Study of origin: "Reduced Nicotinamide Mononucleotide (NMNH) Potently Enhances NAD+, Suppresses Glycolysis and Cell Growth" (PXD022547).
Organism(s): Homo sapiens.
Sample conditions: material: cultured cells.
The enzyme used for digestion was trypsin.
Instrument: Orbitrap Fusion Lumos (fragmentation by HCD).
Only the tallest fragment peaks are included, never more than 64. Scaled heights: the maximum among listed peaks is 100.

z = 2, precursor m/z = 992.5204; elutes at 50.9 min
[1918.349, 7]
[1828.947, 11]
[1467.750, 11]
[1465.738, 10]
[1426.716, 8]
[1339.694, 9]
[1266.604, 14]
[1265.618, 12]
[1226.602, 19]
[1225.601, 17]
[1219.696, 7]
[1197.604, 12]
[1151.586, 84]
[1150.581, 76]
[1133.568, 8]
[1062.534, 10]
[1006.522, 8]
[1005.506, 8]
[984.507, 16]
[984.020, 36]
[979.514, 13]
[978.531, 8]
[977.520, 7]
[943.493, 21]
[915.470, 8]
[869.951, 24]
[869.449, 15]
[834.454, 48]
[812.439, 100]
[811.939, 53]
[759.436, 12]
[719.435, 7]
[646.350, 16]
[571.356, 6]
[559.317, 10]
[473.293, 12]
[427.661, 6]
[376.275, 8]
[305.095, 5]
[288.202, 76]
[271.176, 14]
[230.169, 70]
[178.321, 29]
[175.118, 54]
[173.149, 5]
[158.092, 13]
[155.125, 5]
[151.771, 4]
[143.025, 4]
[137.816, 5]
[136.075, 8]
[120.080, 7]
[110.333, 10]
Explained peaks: 175.118: y1 | 288.202: y2 | 559.317: y5 | 646.350: y6 | 759.436: y7 | 979.514: y9 | 1150.581: y11 | 1265.618: y12 | 811.939: y13 2+ | 869.449: y14 2+ | 834.454: b5 | 1005.506: b7 | 1062.534: b8 | 1225.601: b9 | 158.092: y1-NH3 | 271.176: y2-NH3 | 977.520: a7 | 1197.604: a9 | 473.293: internal DK[TMT6plex] | 120.080: immonium F | 136.075: immonium Y | 230.169: tag ion | 812.439: y13 2+ isotope | 869.951: y14 2+ isotope | 978.531: a7 isotope | 1151.586: y11 isotope | 1226.602: b9 isotope
Top candidate: VFDK[TMT6plex]DGNGYISAAELR
Conf.: 99%
Lower-ranked matches: n/a
Calculated mass: 1983.0264 Da | Matched intensity: 75% | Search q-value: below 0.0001 | Protein's organism: Homo sapiens